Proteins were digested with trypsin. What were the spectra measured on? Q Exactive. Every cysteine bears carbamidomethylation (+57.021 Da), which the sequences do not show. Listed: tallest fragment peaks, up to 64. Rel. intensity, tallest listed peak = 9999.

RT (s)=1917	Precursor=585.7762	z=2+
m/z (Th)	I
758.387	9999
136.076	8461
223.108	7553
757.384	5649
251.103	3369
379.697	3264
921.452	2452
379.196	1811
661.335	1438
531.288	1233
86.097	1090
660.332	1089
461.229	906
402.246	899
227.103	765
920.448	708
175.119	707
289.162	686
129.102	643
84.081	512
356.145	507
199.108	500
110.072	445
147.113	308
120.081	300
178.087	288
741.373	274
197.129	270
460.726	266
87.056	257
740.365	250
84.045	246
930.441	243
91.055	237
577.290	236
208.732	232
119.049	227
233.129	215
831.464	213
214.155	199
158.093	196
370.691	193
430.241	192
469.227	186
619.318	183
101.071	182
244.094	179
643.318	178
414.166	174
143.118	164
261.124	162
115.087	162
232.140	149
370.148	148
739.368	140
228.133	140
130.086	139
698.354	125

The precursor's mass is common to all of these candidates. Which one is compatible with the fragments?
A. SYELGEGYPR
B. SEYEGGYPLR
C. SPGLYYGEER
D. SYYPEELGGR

Answer: D
Matches (b and y ions) = 4 for A, 1 for B, 1 for C and 12 for D.

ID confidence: 0.99
Marked peaks:
84.045 → immonium E-H2O
86.097 → immonium L/I
136.076 → immonium Y
158.093 → y1-NH3
175.119 → y1
199.108 → internal-PE-CO
223.108 → a2
227.103 → internal-PE
228.133 → internal-LGG
232.140 → y2
233.129 → internal-YP-CO
251.103 → b2
261.124 → internal-YP
289.162 → y3
356.145 → internal-PEE
379.196 → y7^2+
402.246 → y4
414.166 → b3
460.726 → y8^2+
469.227 → internal-PEEL
531.288 → y5
660.332 → y6
739.368 → y7-H2O
757.384 → y7
920.448 → y8